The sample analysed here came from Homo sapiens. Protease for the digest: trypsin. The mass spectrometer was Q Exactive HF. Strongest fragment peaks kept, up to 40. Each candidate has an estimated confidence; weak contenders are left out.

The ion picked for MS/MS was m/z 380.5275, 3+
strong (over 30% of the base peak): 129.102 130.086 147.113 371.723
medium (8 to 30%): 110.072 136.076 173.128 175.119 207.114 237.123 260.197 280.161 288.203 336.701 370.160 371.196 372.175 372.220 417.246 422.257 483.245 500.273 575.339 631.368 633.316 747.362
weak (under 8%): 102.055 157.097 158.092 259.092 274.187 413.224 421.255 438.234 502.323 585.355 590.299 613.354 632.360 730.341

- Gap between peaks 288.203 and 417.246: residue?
  The gap amounts to 129.043; the matching residue is glutamate (E) at residue mass 129.043.

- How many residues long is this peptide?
  Residues: 9.

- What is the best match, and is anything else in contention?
  TYKNSEELR
Chance of being right: 99%

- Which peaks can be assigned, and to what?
  - 175.12: y1
- 747.36: y6
- 136.08: immonium Y
- 288.20: y2
- 237.12: a2
- 417.25: y3
- 372.18: int EEL
- 633.32: y5
- 158.09: y1-NH3
- 102.06: immonium E
- 438.23: y7++
- 730.34: y6-NH3

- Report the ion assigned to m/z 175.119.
  At m/z 175.119 the ion is y1, which denotes the last residue (R), charge 1+.

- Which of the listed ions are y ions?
  y1, y2, y3, y5, y6 and y7.

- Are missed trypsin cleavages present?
  1: after K3.